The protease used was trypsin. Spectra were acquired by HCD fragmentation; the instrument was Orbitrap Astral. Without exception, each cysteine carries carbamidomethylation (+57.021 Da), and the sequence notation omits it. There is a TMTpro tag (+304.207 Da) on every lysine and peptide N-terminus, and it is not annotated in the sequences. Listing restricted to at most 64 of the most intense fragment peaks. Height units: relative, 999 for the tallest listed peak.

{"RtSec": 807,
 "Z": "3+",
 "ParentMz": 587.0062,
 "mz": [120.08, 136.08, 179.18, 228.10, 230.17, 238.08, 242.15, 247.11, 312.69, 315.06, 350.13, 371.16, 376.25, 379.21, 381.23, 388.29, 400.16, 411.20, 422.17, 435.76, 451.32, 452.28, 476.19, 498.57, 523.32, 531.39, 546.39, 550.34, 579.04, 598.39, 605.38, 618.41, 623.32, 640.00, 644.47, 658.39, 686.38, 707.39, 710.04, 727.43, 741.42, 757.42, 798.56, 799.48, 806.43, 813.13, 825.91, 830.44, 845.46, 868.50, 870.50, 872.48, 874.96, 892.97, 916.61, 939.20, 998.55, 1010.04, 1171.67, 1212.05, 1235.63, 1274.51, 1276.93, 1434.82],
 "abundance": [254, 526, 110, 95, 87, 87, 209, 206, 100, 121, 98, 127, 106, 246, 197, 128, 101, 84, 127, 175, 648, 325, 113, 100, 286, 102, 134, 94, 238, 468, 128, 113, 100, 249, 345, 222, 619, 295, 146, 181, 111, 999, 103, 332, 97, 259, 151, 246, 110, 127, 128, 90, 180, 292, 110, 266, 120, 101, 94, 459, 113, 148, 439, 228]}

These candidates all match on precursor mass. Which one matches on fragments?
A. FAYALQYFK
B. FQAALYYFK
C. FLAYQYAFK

A = FAYALQYFK.

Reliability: confident
Fragment annotation:
757.42: b4
451.32: y1
686.38: b3
136.08: imm. Y
598.39: y2
452.28: b1
523.32: b2
120.08: imm. F
658.39: a3
381.23: y3++
870.50: b5
998.55: b6
872.48: y4-NH3